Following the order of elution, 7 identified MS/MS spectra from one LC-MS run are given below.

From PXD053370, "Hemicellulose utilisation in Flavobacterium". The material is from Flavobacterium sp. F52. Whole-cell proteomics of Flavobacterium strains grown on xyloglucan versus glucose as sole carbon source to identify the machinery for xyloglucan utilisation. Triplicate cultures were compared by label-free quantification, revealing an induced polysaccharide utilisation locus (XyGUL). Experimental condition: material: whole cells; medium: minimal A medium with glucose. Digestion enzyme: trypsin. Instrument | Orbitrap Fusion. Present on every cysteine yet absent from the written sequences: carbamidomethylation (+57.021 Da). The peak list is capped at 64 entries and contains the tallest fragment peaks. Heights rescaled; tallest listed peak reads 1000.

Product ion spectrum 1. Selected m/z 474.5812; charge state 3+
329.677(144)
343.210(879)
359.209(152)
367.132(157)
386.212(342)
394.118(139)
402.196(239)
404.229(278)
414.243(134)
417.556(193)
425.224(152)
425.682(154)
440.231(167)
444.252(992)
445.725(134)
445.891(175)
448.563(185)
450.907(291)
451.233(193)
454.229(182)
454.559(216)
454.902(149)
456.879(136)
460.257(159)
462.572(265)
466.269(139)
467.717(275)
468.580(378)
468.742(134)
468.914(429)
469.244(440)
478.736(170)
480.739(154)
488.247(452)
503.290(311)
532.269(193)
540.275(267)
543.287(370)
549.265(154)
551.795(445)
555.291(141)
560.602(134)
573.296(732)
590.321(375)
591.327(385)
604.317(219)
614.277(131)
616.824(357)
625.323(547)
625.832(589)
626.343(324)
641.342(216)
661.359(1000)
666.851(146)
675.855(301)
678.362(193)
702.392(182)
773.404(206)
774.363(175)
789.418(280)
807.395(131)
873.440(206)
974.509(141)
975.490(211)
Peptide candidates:
1) ATFKTGDKETPAR [near certain, 99%]
Modifications: none
Precursor error: -6.5 ppm
Share of listed intensity explained: 45%
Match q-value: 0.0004
Source protein: OmpA/MotB domain-containing protein (NU08_1681, A0A444W0M4)
Stretches of unproven order: G6-K8, P11-R13
Fragment assignments: {"343.210": "y3", "402.196": "int(KTGD)", "425.224": "b8^2", "444.252": "y4", "450.907": "y12^3", "468.580": "p-18^3", "468.914": "p-17^3", "469.244": "p-17^3 iso1", "478.736": "y9-18^2", "480.739": "b9-18^2", "532.269": "b5-17", "540.275": "b10^2", "543.287": "y10-17^2", "551.795": "y10^2", "555.291": "y5-18", "573.296": "y5", "616.824": "y11-17^2", "625.323": "y11^2", "666.851": "y12-18^2", "675.855": "y12^2", "873.440": "y8", "974.509": "y9"}

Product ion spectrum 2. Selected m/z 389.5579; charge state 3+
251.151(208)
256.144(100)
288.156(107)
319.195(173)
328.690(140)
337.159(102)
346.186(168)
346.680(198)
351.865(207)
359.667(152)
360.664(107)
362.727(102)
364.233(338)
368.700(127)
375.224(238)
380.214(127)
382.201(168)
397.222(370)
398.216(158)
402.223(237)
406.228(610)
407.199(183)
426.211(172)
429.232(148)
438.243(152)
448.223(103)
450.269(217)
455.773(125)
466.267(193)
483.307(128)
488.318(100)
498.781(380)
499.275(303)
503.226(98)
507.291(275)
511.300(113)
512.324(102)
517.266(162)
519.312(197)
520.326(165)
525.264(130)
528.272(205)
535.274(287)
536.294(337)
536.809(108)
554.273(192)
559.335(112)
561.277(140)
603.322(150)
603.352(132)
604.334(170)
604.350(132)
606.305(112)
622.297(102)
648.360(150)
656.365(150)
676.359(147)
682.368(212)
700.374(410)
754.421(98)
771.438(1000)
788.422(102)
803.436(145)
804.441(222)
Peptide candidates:
1) LHIFHLSTAK [near certain, 99%]
Modifications: none
Precursor error: -7.6 ppm
Share of listed intensity explained: 26%
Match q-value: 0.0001
Stretches of unproven order: T8-K10
Fragment assignments: {"251.151": "b2", "319.195": "y3", "328.690": "y6^2", "351.865": "y9^3", "364.233": "b3", "398.216": "int(HIF)", "402.223": "y7^2", "406.228": "y4", "483.307": "a4", "511.300": "b4", "519.312": "y5", "535.274": "int(HIFH)", "648.360": "b5", "656.365": "y6", "803.436": "y7"}

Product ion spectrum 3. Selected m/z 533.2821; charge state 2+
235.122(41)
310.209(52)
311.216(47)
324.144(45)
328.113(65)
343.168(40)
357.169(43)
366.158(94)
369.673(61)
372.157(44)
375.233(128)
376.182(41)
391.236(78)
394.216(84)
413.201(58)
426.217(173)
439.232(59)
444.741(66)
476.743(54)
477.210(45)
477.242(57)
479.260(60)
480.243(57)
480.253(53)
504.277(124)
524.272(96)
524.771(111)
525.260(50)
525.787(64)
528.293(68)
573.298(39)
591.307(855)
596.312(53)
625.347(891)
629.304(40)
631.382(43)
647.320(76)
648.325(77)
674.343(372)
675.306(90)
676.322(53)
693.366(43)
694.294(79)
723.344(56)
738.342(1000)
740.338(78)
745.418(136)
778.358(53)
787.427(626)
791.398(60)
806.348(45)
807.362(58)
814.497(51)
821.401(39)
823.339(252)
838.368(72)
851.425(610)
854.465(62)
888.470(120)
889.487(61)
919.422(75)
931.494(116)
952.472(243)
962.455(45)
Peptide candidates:
1) LTLM(ox)SESLR [near certain, 99%]
Modifications: oxidation on M4
Precursor error: -3.7 ppm
Share of listed intensity explained: 57%
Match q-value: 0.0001
Stretches of unproven order: L8-R9
Fragment assignments: {"310.209": "b3-18", "369.673": "y6^2", "375.233": "y3", "394.216": "y7-64^2", "426.217": "y7^2", "444.741": "y8-64^2", "476.743": "y8^2", "477.242": "y8^2 iso1", "504.277": "y4", "524.272": "p-18^2", "524.771": "p-17^2", "573.298": "y5-18", "591.307": "y5", "674.343": "y6-64", "738.342": "y6", "778.358": "b7", "787.427": "y7-64", "851.425": "y7", "888.470": "y8-64", "952.472": "y8"}

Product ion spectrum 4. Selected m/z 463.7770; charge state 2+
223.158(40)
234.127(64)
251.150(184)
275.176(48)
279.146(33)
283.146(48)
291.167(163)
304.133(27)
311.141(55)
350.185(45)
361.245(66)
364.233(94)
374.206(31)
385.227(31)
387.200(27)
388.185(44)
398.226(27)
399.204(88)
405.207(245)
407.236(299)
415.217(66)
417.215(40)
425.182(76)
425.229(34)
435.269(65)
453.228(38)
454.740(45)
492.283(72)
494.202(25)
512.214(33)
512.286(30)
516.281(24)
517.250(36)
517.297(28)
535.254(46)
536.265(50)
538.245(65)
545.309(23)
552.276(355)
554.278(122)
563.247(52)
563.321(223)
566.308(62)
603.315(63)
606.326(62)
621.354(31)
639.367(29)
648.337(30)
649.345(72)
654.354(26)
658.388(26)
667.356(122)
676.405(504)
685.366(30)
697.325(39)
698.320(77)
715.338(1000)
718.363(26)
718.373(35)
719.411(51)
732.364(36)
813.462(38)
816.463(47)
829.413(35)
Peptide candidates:
1) LHLAMTLK [near certain, 99%]
Modifications: none
Precursor error: -2.7 ppm
Share of listed intensity explained: 36%
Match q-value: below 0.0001
Stretches of unproven order: L7-K8
Fragment assignments: {"223.158": "a2", "251.150": "b2", "304.133": "int(AMT)", "361.245": "y3", "364.233": "b3", "398.226": "y7-18^2", "407.236": "y7^2", "417.215": "int(LAMT)", "435.269": "b4", "453.228": "int(HLAM)", "492.283": "y4", "545.309": "y5-18", "563.321": "y5", "566.308": "b5", "639.367": "a6", "649.345": "b6-18", "658.388": "y6-18", "667.356": "b6", "676.405": "y6", "813.462": "y7"}

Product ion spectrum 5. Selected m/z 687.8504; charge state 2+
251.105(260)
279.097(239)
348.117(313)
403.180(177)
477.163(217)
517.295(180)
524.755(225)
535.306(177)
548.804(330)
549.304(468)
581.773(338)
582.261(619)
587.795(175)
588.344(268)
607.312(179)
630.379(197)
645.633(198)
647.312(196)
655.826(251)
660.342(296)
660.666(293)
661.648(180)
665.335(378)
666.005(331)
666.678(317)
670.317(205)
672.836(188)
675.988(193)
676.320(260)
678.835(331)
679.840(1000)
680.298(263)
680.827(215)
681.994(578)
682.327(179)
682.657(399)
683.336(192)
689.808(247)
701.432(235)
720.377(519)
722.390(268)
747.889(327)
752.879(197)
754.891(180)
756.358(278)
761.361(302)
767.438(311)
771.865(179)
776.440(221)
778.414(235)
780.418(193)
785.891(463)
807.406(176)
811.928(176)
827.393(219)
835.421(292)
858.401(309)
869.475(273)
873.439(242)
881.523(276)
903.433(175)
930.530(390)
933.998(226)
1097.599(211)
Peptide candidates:
1) DYSELHLELQK [very likely, 90%]
Modifications: none
Precursor error: +2.6 ppm
Share of listed intensity explained: 15%
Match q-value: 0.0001
Stretches of unproven order: D1-Y2, S3-L5, E8-K11
Fragment assignments: {"251.105": "a2", "279.097": "b2", "348.117": "b3-18", "477.163": "b4-18", "517.295": "y4", "548.804": "y9^2", "630.379": "y5", "678.835": "p-18^2", "767.438": "y6", "858.401": "b7"}

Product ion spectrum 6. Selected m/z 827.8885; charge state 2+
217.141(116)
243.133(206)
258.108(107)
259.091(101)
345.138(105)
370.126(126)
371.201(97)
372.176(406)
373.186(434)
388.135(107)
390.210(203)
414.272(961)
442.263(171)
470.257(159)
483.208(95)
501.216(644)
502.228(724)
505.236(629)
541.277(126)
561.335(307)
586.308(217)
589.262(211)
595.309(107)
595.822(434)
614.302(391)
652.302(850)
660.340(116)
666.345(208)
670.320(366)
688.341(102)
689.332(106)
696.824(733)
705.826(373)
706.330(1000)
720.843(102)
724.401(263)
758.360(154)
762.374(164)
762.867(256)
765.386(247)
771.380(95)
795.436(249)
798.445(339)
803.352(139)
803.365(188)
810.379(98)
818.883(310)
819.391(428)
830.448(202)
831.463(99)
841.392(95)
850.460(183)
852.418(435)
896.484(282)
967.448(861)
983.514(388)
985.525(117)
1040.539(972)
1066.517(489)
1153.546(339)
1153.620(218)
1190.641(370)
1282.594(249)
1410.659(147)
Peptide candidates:
1) MLQESVDSLFDNTR [near certain, 99%]
Modifications: none
Precursor error: -2.7 ppm
Share of listed intensity explained: 46%
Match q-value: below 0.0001
Source protein: DNA-directed RNA polymerase subunit beta' (rpoC, A0A444W0W1)
Stretches of unproven order: N12-R14
Fragment assignments: {"217.141": "a2", "258.108": "int(QE)", "345.138": "int(QES)", "373.186": "b3", "390.210": "y3", "502.228": "b4", "505.236": "y4", "589.262": "b5", "652.302": "y5", "660.340": "a6", "670.320": "b6-18", "688.341": "b6", "696.824": "y12-18^2", "705.826": "y12^2", "762.374": "y13^2", "765.386": "y6", "803.365": "b7", "818.883": "p-18^2", "819.391": "p-17^2", "852.418": "y7", "967.448": "y8", "1066.517": "y9", "1153.546": "y10", "1282.594": "y11", "1410.659": "y12"}

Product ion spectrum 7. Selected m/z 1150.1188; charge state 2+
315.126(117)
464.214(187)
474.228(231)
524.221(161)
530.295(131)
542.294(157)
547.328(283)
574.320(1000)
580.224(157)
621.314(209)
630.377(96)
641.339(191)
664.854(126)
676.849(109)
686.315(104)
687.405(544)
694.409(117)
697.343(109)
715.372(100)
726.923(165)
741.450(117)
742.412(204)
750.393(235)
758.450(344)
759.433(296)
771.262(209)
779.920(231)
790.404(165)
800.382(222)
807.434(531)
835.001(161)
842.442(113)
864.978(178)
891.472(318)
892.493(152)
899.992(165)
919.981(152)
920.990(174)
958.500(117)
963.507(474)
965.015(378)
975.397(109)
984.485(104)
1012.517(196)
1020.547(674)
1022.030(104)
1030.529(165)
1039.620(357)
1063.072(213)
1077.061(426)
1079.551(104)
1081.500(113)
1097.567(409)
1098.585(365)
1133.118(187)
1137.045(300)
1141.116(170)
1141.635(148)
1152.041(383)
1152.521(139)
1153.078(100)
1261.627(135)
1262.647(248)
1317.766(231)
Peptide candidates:
1) FILSGGGTGGHIYPAIAIANELK [very likely, 85%]
2) FIISGGGTGGHIYPAIAIANEIK [long shot, 15%]
Leucine and isoleucine cannot be told apart here.
Modifications: none
Precursor error: -6.2 ppm
Share of listed intensity explained: 39%
Stretches of unproven order: F1-L3, G6-G9, P14-I16, A19-E21
Fragment assignments for the leading candidate: {"574.320": "y5", "687.405": "y6", "715.372": "b8-18", "726.923": "y13^2", "758.450": "y7", "790.404": "b9", "891.472": "y18^2", "919.981": "y19^2", "963.507": "y20^2", "984.485": "b11", "1020.547": "b21^2", "1039.620": "y10", "1077.061": "b22^2", "1079.551": "b12-18", "1097.567": "b12", "1141.116": "p-18^2", "1141.635": "p-17^2"}